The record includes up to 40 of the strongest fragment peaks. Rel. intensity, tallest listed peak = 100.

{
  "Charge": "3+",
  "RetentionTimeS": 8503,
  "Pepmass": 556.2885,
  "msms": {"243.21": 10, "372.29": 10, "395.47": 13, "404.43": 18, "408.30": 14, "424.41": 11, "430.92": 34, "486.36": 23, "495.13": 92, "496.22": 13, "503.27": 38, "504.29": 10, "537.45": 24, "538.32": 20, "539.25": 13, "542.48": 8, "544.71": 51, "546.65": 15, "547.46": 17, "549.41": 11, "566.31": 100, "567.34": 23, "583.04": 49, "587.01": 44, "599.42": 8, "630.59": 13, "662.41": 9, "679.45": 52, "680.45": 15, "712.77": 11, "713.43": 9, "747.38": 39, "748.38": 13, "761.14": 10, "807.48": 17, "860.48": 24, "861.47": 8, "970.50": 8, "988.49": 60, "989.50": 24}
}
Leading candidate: LEEMPFLQIASFNK, 0.99
Monoisotopic mass: 1665.8436 Da
Bonds covered: 10 of 13
Measured neutral mass: 1665.844 Da
Fragment assignments:
243.21 → b2
372.29 → b3
404.43 → y7++
408.30 → y3
430.92 → b7++
495.13 → b8++ or y4
503.27 → b4
504.29 → b4 M+1
542.48 → b9-H2O++
566.31 → y5
567.34 → y5 M+1
583.04 → y10++
587.01 → b10++
630.59 → b11++
662.41 → y6-NH3
679.45 → y6
680.45 → y6 M+1
712.77 → y12++
747.38 → b6
748.38 → b6 M+1
761.14 → b13++
807.48 → y7
860.48 → b7
861.47 → b7 M+1
970.50 → b8-H2O
988.49 → b8
989.50 → b8 M+1

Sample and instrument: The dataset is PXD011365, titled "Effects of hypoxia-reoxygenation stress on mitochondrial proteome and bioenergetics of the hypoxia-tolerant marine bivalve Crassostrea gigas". The sample originates from Magallana gigas. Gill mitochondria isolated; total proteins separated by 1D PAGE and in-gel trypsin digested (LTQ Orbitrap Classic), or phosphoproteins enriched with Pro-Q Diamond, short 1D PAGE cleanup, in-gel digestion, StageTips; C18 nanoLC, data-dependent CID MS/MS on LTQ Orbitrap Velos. Experimental condition: material: gill mitochondria; extract: phosphoprotein-enriched mitochondrial proteins. Proteolytic enzyme: trypsin. Fragmentation was done with CID. Fragments were measured at unit resolution, so match them within 0.5 m/z.